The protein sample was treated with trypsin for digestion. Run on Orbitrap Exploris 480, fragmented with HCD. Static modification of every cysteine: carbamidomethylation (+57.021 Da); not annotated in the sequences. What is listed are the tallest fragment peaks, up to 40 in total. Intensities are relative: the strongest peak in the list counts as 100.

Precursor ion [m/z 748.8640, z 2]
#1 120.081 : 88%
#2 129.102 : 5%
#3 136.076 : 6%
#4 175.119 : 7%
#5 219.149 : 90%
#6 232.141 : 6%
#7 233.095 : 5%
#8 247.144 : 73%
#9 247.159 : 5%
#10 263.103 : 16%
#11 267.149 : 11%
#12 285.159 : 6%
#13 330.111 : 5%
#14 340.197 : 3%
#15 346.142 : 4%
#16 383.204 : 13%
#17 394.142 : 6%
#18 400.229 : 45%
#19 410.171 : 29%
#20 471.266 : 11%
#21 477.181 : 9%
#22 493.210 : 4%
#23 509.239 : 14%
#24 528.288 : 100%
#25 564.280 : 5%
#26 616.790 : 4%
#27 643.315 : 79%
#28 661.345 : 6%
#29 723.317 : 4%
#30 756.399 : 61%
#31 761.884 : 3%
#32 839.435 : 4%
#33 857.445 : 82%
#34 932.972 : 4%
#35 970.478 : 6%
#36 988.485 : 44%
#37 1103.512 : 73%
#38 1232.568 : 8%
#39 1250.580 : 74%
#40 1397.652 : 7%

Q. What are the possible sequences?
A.
* VFFDMTLDGAPAGR: 0.99

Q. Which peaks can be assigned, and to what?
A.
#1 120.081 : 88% imm. F
#2 129.102 : 5% none
#3 136.076 : 6% none
#4 175.119 : 7% y_1
#5 219.149 : 90% a_2
#6 232.141 : 6% y_2
#7 233.095 : 5% int. MT
#8 247.144 : 73% b_2
#9 247.159 : 5% none
#10 263.103 : 16% int. FD
#11 267.149 : 11% none
#12 285.159 : 6% none
#13 330.111 : 5% none
#14 340.197 : 3% none
#15 346.142 : 4% none
#16 383.204 : 13% y_4-NH3
#17 394.142 : 6% int. FDM
#18 400.229 : 45% y_4
#19 410.171 : 29% int. FFD
#20 471.266 : 11% y_5
#21 477.181 : 9% none
#22 493.210 : 4% none
#23 509.239 : 14% b_4
#24 528.288 : 100% y_6
#25 564.280 : 5% none
#26 616.790 : 4% y_12-H2O^2
#27 643.315 : 79% y_7
#28 661.345 : 6% none
#29 723.317 : 4% b_6-H2O
#30 756.399 : 61% y_8
#31 761.884 : 3% none
#32 839.435 : 4% y_9-H2O
#33 857.445 : 82% y_9
#34 932.972 : 4% none
#35 970.478 : 6% y_10-H2O
#36 988.485 : 44% y_10
#37 1103.512 : 73% y_11
#38 1232.568 : 8% y_12-H2O
#39 1250.580 : 74% y_12
#40 1397.652 : 7% y_13